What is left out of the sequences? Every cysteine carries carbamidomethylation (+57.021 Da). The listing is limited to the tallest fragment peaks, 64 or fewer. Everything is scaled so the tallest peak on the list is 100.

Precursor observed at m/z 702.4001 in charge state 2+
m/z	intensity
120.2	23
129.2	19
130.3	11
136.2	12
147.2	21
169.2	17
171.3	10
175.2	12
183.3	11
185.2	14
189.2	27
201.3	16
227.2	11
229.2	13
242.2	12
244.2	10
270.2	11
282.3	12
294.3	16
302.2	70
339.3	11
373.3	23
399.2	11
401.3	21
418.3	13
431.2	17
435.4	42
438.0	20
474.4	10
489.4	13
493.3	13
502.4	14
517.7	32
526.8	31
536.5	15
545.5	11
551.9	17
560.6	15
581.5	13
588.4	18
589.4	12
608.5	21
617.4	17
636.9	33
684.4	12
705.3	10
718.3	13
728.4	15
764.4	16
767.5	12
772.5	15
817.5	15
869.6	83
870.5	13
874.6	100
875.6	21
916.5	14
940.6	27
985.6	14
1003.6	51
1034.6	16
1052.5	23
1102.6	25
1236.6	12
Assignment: MGLVEPLKELFK
Probability: 0.99
Mods: none
Formula: C66H110N14O17S
Backbone bonds with an ion: 8 of 11
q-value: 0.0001
Measured neutral mass: 1402.786 Da
Order not fixed by the main ion series: P6-K8, E9-L10
Peak annotations: 120.2 [F immonium], 129.2 [y(1)-H2O+], 147.2 [y(1)+], 189.2 [b(2)+], 294.3 [y(2)+], 302.2 [b(3)+], 373.3 [a(4)+], 401.3 [b(4)+], 438.0 [y(7)++], 502.4 [y(8)++ or a(5)+], 536.5 [y(4)+], 551.9 [y(9)++], 608.5 [y(10)++], 636.9 [y(11)++], 874.6 [y(7)+], 875.6 [y(7)+ isotope], 1003.6 [y(8)+], 1102.6 [y(9)+]

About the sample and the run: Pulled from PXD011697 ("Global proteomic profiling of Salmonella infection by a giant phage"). The sample: organism: Salmonella enterica serovar Typhimurium; material: cells; medium: M9CA medium with glucose. Digestion protease: trypsin. Tandem mass spectra were obtained on Orbitrap Fusion Lumos. Expect fragment mass errors of up to 0.5 m/z.